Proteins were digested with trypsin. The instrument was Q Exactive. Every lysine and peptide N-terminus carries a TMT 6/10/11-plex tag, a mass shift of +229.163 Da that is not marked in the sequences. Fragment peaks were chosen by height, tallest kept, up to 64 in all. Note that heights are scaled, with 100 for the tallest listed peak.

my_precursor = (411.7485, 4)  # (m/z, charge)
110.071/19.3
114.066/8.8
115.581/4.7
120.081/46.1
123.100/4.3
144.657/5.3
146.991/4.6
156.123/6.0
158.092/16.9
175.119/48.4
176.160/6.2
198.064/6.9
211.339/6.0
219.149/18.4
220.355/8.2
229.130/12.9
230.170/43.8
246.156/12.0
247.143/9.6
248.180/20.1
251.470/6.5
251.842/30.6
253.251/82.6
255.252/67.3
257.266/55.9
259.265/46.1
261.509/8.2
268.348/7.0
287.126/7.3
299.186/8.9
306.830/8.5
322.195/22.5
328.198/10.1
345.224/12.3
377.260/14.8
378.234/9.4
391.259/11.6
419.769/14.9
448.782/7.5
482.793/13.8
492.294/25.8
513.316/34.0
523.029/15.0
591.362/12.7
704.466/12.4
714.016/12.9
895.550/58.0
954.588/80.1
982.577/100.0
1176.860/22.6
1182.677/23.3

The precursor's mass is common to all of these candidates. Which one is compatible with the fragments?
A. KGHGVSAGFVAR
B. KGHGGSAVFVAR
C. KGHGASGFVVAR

KGHGGSAVFVAR, listed as B.

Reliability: secure
Ion assignments:
| m/z | ion |
|---|---|
| 982.577 | b6 |
| 954.588 | a6 |
| 895.550 | b5 |
| 175.119 | y1 |
| 120.081 | F immonium |
| 230.170 | whole tag |
| 492.294 | y4 |
| 110.071 | H immonium |
| 158.092 | y1-NH3 |
| 419.769 | b4^2 |
| 482.793 | b6-H2O^2 |
| 229.130 | y2-NH3 |
| 591.362 | y5 |
| 345.224 | y3 |
| 246.156 | y2 |
| 391.259 | b3^2 |
| 328.198 | b6^3 |
| 299.186 | b5^3 |